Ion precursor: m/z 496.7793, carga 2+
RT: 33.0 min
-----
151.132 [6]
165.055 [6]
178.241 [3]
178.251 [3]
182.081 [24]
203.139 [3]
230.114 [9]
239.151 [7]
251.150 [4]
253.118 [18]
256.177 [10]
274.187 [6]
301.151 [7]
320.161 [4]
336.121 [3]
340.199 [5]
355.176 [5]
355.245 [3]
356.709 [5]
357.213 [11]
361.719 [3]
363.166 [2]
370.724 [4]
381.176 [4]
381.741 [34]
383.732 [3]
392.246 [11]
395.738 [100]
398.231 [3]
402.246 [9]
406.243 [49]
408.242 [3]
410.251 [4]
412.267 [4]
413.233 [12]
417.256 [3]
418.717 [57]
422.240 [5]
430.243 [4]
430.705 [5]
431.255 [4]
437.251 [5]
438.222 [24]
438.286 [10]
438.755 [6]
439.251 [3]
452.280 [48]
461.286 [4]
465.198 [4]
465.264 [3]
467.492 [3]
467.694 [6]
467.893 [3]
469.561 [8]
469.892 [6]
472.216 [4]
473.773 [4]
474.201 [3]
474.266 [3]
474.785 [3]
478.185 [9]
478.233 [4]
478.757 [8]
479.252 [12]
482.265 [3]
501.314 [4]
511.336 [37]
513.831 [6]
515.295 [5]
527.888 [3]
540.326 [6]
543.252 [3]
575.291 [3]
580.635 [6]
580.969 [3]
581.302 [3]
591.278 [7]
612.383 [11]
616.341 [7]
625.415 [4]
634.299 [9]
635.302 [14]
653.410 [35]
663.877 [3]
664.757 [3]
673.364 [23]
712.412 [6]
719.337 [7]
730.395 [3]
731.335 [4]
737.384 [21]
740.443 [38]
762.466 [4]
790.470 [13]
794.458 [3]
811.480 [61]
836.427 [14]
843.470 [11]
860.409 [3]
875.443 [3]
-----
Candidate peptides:
1. VRVGVTQAY - 99%
Molecular formula: C44H73N13O13
Monoisotopic mass: 991.5451 Da
Error: -1.0 ppm
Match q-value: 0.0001
Measured neutral mass: 991.544 Da
Order not shown by the fragments: V1-R2
Peak identities:
182.08  y1
253.12  y2
381.18  y3
737.38  y7
256.18  b2
355.25  b3
412.27  b4
511.34  b5
612.38  b6
740.44  b7
370.72  b7++
811.48  b8
406.24  b8++
363.17  y3-H2O
465.20  y4-NH3
239.15  b2-NH3
361.72  b7-H2O++
794.46  b8-NH3
301.15  internal-TQA
357.21  internal-VGVT
Another precursor seems to contribute: GVYGDVQRV [z=2] - y2 274.19, b3 320.16, y3 402.25, y4 501.31, b6 591.28, y5 616.34, y6 673.36, b7 719.34, y7 836.43, b8 875.44

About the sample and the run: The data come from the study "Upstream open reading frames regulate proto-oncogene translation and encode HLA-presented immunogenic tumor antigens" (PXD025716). Organism of origin: Homo sapiens. Experimental condition: material: CD34-enriched hematopoietic progenitor cells from mobilized blood; clinical group: benign (no hematological malignancy); extract: HLA class I peptides (W6/32 immunoaffinity); method: nano-LC-MS/MS, Orbitrap Fusion Lumos, CID, positive. No protease digestion was performed before the peptides were measured. The peptide ions were fragmented by CID.